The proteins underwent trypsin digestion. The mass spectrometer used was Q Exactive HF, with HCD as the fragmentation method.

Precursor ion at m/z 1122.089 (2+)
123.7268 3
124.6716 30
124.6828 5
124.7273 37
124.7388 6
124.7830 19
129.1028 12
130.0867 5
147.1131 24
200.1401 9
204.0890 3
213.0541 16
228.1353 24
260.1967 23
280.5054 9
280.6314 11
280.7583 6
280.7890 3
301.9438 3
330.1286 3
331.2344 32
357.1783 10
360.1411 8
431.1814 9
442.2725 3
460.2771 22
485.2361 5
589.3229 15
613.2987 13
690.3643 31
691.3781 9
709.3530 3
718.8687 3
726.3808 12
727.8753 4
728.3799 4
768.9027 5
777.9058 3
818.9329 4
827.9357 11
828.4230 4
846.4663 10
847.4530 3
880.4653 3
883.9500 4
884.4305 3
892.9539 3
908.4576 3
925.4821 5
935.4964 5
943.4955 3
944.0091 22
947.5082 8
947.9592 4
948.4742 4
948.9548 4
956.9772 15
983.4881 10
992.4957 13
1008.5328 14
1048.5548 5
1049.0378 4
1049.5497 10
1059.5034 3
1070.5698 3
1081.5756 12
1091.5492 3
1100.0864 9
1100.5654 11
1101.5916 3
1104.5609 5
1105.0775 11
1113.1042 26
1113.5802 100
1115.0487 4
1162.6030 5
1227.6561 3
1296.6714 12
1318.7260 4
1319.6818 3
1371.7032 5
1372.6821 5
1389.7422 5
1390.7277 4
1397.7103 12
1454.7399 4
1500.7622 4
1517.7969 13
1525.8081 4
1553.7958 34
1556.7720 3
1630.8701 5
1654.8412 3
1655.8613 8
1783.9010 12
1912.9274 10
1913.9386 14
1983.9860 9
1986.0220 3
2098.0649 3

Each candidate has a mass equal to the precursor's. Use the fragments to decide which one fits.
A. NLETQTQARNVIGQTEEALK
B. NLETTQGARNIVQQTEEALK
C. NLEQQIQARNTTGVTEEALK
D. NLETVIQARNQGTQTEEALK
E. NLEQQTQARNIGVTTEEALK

Answer C: NLEQQIQARNTTGVTEEALK. Tally of matched b and y ions: 19 for A, 19 for B, 35 for C, 20 for D and 24 for E.

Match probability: 99%
Assignments:
147.11: y1
260.20: y2
331.23: y3
460.28: y4
589.32: y5
690.36: y6
846.47: y8
947.51: y9
1048.55: y10
1162.60: y11
1389.74: y13
1517.80: y14
1630.87: y15
944.01: y17++
1008.53: y18++
228.14: b2
357.18: b3
485.24: b4
613.30: b5
726.38: b6
925.48: b8
1081.58: b9
1296.67: b11
1397.71: b12
1454.74: b13
727.88: b13++
1553.80: b14
1654.84: b15
827.94: b15++
1783.90: b16
1912.93: b17
956.98: b17++
1983.99: b18
992.50: b18++
1049.04: b19++
129.10: y1-H2O
130.09: y1-NH3
442.27: y4-H2O
1500.76: y14-NH3
935.50: y17-NH3++
709.35: b6-NH3
908.46: b8-NH3
718.87: b13-H2O++
768.90: b14-NH3++
818.93: b15-H2O++
883.95: b16-NH3++
947.96: b17-H2O++
948.47: b17-NH3++
983.49: b18-H2O++
200.14: a2
1525.81: a14
1113.58: p-NH3++
330.13: int. EEA
360.14: int. TEE
431.18: int. TEEA
728.38: b13++ iso1
1913.94: b17 iso1